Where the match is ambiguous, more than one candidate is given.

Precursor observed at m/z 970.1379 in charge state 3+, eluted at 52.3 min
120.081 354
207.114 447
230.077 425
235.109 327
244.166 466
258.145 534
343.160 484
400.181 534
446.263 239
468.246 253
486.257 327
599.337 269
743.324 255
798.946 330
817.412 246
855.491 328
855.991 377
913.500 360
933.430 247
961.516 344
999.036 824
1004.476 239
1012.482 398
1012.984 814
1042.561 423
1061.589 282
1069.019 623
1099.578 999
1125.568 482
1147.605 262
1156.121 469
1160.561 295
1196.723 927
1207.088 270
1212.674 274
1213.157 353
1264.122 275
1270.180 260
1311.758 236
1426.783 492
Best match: SFFNYLIFEDYRADNPMDLIEAPK (90%)
Precursor error: +4.4 ppm | Share of listed intensity explained: 27% | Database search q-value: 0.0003 | Species: Cellulophaga lytica | Neutral mass: 2907.392 Da
Ion assignments:
| m/z | ion |
|---|---|
| 120.081 | immonium F |
| 207.114 | a(2) |
| 235.109 | b(2) |
| 244.166 | y(2) |
| 1012.482 | y(17)++ |
| 1012.984 | y(17)++ iso1 |
| 1069.019 | y(18)++ |
| 1125.568 | y(19)++ |
| 1207.088 | y(20)++ |
| 1264.122 | y(21)++ |

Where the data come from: The study covers Cellulophaga lytica and Pseudosulfitobacter pseudonitzschiae. Experimental condition: material: cells from agar colonies; medium: RMAR agar (1.2% agar). Cleavage enzyme: trypsin. Peptides were fragmented with HCD and the spectra were recorded on Orbitrap Exploris 480.